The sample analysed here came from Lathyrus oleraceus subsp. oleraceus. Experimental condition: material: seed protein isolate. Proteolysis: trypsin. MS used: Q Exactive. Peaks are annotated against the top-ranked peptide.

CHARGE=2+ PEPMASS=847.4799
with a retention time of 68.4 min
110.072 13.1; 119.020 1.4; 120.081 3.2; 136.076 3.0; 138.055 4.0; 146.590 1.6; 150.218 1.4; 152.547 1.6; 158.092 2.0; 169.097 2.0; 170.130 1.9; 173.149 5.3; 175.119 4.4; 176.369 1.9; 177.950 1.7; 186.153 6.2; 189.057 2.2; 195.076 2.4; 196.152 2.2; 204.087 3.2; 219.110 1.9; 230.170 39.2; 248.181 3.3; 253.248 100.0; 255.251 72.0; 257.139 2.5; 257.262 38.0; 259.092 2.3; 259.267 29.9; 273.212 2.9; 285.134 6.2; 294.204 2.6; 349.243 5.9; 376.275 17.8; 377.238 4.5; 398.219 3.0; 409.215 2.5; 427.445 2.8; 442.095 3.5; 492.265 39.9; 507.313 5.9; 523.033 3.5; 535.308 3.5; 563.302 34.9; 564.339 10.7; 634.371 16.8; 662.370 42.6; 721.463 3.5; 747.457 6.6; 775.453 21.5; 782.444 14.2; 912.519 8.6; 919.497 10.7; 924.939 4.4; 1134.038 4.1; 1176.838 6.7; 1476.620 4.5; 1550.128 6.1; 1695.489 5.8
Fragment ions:
110.07 imm H
120.08 imm F
230.17 tag ion
349.24 a1
376.28 y1
377.24 b1
398.22 internal IHF
492.27 b2
507.31 y2
535.31 a3
563.30 b3
564.34 y3
634.37 a4
662.37 b4
747.46 a5
775.45 b5
782.44 y5
912.52 b6
919.50 y6
Proposed peptide: [+229.1629]-FDAVIHFAGMK[+229.1629] (prob. 99%)
Mods: a TMT 6/10/11-plex tag on the N-terminus and a TMT 6/10/11-plex tag on K11; Formula: C74[13C]8H126N16[15N]2O18S; Calculated mass: 1692.9427 Da; Matched intensity: 46%; Bonds covered: 9 of 10; Protein's organism: Pisum sativum; Measured neutral mass: 1692.945 Da